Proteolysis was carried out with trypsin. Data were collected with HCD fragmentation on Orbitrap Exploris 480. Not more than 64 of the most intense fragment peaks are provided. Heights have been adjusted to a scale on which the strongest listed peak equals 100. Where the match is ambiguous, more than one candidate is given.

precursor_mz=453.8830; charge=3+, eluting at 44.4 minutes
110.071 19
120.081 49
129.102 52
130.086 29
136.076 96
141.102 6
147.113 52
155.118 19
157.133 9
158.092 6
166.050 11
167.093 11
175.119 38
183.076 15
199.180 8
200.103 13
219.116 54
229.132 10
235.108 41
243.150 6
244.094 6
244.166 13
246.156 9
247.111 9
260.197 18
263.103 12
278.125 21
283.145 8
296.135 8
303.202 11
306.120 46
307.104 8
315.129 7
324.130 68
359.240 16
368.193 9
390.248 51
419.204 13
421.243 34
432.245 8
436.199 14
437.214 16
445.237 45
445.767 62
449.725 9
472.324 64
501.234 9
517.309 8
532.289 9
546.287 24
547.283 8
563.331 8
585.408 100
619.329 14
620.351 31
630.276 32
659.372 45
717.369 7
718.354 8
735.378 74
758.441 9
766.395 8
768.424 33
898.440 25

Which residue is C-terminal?
K, that is, lysine.

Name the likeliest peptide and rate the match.
AQDFYN[Deamidated]GYRPK
ID confidence: 99%

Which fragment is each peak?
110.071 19 ?
120.081 49 imm. F
129.102 52 y1-H2O
130.086 29 y1-NH3
136.076 96 imm. Y
141.102 6 ?
147.113 52 y1
155.118 19 ?
157.133 9 ?
158.092 6 ?
166.050 11 ?
167.093 11 ?
175.119 38 ?
183.076 15 b2-NH3
199.180 8 ?
200.103 13 b2
219.116 54 ?
229.132 10 ?
235.108 41 ?
243.150 6 ?
244.094 6 ?
244.166 13 y2
246.156 9 ?
247.111 9 ?
260.197 18 ?
263.103 12 ?
278.125 21 ?
283.145 8 ?
296.135 8 ?
303.202 11 ?
306.120 46 ?
307.104 8 ?
315.129 7 b3
324.130 68 ?
359.240 16 ?
368.193 9 y6^2
390.248 51 ?
419.204 13 ?
421.243 34 ?
432.245 8 ?
436.199 14 ?
437.214 16 ?
445.237 45 ?
445.767 62 ?
449.725 9 y7^2
472.324 64 ?
501.234 9 ?
517.309 8 ?
532.289 9 ?
546.287 24 ?
547.283 8 ?
563.331 8 y4
585.408 100 ?
619.329 14 ?
620.351 31 y5
630.276 32 ?
659.372 45 ?
717.369 7 ?
718.354 8 y6-NH3
735.378 74 y6
758.441 9 ?
766.395 8 ?
768.424 33 ?
898.440 25 y7

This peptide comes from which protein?
Methionyl-tRNA formyltransferase (fmt, A0A857DIV6), residues 299 to 309.

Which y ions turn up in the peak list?
y1, y2, y4, y5, y6 and y7.